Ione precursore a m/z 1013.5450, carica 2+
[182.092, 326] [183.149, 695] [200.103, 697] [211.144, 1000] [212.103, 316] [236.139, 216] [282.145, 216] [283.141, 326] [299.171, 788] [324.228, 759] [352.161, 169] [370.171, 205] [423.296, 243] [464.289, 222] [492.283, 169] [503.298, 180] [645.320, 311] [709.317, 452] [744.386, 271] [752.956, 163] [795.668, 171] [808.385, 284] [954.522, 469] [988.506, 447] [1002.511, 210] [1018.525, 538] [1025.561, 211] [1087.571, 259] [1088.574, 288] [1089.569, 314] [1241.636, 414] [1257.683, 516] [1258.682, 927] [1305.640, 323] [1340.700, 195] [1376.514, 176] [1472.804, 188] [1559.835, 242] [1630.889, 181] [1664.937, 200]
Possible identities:
- QAVPLLVSEAPIVGTGM(ox)EAK: very likely, 90%
Share of listed intensity explained: 50% | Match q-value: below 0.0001 | Source protein: DNA-directed RNA polymerase subunit beta (rpoB, Q8KG15) | Residues: 676-695 | Species: Chlorobaculum tepidum | Precursor neutral mass: 2025.075 Da
Ions assigned: [(182.092, "b2-H2O"), (200.103, "b2"), (282.145, "b3-NH3"), (299.171, "b3"), (324.228, "int PLL"), (423.296, "int VPLL"), (492.283, "b5-NH3"), (645.320, "y7-CH4SO"), (709.317, "y7"), (744.386, "y8-CH4SO"), (808.385, "y8"), (954.522, "y10-CH4SO"), (1018.525, "y10"), (1025.561, "y11-CH4SO"), (1089.569, "y11"), (1241.636, "y13-CH4SO"), (1305.640, "y13"), (1340.700, "y14-CH4SO"), (1630.889, "y16")]

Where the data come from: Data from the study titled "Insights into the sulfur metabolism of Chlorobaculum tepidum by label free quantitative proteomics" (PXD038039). Species sampled: Chlorobaculum tepidum TLS. Recorded for this sample: material: whole cell lysate; time: 20 hours post incubation. Enzyme used for proteolysis: trypsin. Fragmented by HCD.